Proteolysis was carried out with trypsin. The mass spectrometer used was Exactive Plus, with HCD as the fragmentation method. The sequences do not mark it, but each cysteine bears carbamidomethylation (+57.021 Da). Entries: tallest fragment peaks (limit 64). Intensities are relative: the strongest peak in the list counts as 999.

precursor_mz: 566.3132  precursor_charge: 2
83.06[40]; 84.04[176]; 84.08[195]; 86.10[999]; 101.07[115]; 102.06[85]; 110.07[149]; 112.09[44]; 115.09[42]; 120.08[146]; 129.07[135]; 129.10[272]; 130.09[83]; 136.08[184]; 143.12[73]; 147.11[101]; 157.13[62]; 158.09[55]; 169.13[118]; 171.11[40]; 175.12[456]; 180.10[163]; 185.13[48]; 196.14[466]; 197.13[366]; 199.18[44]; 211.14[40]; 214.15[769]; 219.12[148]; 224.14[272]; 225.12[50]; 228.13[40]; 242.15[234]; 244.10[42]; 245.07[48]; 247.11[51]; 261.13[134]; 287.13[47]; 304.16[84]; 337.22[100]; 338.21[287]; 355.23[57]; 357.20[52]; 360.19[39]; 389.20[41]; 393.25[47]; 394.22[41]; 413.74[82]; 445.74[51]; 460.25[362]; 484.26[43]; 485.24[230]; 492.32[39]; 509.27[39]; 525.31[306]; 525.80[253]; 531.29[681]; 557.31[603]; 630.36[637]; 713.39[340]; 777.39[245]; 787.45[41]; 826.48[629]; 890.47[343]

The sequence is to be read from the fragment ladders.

Precursor record: m/z 566.3132 | charge 2+ | neutral mass 1130.612 Da.

y ladder (C-terminus first), start = water + proton (19.018):
y1 175.12: +156.10 = R
y2 304.16: +129.04 = E
y? 460.25: +156.09 = a gap that could be R, or G + V
y? 531.29: +71.04 = A
y? 630.36: +99.07 = V
y? 777.39: +147.03 = M(+15.99)
y? 890.47: +113.08 = L/I
MH+ exceeds the last y ion by 241.15, corresponding to a gap that could be L/I + Q

Starting from a proton (1.007), the b series reads from the N-terminus:
b2 242.15: +241.14 = a gap that could be L/I + Q
b3 355.23: +113.08 = L/I

These steps get as far as {241.14}LM(ox)VA{156.09}ER, leaving the gaps open. Any L could be I.

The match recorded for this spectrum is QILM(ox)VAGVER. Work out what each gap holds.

241.14: QI, 241.143 by calculation
156.09: GV, 156.090 by calculation
The peptide's calculated mass is 1130.612 Da.

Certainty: 99%
Ions assigned: imm(E-H2O) at 84.04 | imm(L/I) at 86.10 | a1 at 101.07 | imm(E) at 102.06 | imm(R-NH3) at 112.09 | int(AG) at 129.07 | int(VA-CO) at 143.12 | y1-NH3 at 158.09 | int(VA) at 171.11 | y1 at 175.12 | a2 at 214.15 | int(M(ox)V-CO) at 219.12 | b2-H2O at 224.14 | b2-NH3 at 225.12 | int(VAG) at 228.13 | b2 at 242.15 | int(M(ox)V) at 247.11 | int(LM(ox)) at 261.13 | y2-NH3 at 287.13 | y2 at 304.16 | b3-H2O at 337.22 | b3-NH3 at 338.21 | b3 at 355.23 | int(LM(ox)V) at 360.19 | y7^2 at 389.20 | y8-CH4SO^2 at 413.74 | y8^2 at 445.74 | y4 at 460.25 | b4-H2O at 484.26 | b4-NH3 at 485.24 | y5 at 531.29 | parent-H2O^2 at 557.31 | y6 at 630.36 | y7-CH4SO at 713.39 | y7 at 777.39 | y8-CH4SO at 826.48 | y8 at 890.47